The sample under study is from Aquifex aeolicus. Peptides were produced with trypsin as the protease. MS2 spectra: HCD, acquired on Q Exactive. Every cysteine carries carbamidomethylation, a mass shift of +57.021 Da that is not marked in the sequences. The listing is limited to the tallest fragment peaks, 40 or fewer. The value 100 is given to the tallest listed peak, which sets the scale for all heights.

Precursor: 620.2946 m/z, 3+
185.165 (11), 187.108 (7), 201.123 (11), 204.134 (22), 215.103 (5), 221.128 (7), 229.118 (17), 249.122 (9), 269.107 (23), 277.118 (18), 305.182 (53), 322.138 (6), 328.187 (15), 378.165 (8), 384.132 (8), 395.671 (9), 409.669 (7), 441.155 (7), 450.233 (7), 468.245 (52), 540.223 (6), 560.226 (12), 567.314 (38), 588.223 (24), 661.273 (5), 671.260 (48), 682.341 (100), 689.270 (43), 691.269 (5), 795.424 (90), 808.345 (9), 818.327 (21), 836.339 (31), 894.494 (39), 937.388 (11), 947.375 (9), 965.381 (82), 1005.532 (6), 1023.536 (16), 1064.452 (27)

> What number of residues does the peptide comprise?
Number of residues: 16.

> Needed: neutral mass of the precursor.
1857.862 Da, calculated as (m/z − 1.00728) × 3.

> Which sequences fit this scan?
MHDGFTFEVLDVYTGK 99%

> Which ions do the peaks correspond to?
- 187.108: y2-NH3
- 201.123: EV-CO internal
- 204.134: y2
- 215.103: DV internal
- 221.128: FT-CO internal
- 229.118: EV internal
- 249.122: FT internal
- 269.107: b2
- 277.118: FE internal
- 305.182: y3
- 322.138: YTG internal
- 328.187: VLD internal
- 378.165: TFE internal
- 384.132: b3
- 409.669: b7-H2O++
- 441.155: b4
- 450.233: y4-H2O
- 468.245: y4
- 560.226: a5
- 567.314: y5
- 588.223: b5
- 661.273: a6
- 671.260: b6-H2O
- 682.341: y6
- 689.270: b6
- 795.424: y7
- 808.345: a7
- 818.327: b7-H2O
- 836.339: b7
- 894.494: y8
- 937.388: a8
- 947.375: b8-H2O
- 965.381: b8
- 1005.532: y9-H2O
- 1023.536: y9
- 1064.452: b9

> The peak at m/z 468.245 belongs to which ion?
m/z 468.245 represents y4, namely the last 4 residues (YTGK), charge 1+.

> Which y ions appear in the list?
y2, y3, y4, y5, y6, y7, y8 and y9.

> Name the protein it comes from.
Fructose-1,6-bisphosphate aldolase/phosphatase (fbp, O67659), residues 161 to 176.